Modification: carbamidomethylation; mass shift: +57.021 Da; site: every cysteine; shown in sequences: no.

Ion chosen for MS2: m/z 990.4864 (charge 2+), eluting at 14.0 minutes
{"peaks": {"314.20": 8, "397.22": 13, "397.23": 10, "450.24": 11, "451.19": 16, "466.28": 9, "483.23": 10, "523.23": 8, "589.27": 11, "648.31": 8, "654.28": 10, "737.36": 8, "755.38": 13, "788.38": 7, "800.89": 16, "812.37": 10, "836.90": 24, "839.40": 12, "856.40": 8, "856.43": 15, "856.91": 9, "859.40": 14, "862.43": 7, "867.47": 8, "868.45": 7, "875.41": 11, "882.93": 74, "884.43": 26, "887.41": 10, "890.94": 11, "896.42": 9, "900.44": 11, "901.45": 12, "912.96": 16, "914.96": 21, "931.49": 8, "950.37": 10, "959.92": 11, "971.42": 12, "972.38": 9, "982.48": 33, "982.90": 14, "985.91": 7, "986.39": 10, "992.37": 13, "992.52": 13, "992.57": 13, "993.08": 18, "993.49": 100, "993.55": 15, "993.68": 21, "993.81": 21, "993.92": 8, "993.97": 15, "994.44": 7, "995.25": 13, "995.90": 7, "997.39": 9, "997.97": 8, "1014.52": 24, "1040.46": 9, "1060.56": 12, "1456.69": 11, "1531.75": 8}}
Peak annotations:
397.22  y3 +QLH
867.47  y7
1014.52  y8 +F
882.93  y16++
450.24  b4
737.36  b7 +SEA
856.43  b16++
912.96  b17++ +L
648.31  b6-H2O
Interpretation: SKPHSEAGTAFIQTQQLH
How sure: 0.85
Modified residues: none
Calculated monoisotopic mass: 1978.9861 Da
Precursor error: -14.1 ppm
Matched intensity: 19%
Cleavages seen: 8 of 17
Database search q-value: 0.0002
Measured neutral mass: 1978.958 Da
Termini: one end was not made by the enzyme

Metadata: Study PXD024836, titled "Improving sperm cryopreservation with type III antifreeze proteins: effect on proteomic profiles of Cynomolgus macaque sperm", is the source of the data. The sample: organism: Macaca fascicularis; material: sperm. Digestion was done with trypsin. The spectra were recorded on timsTOF Pro.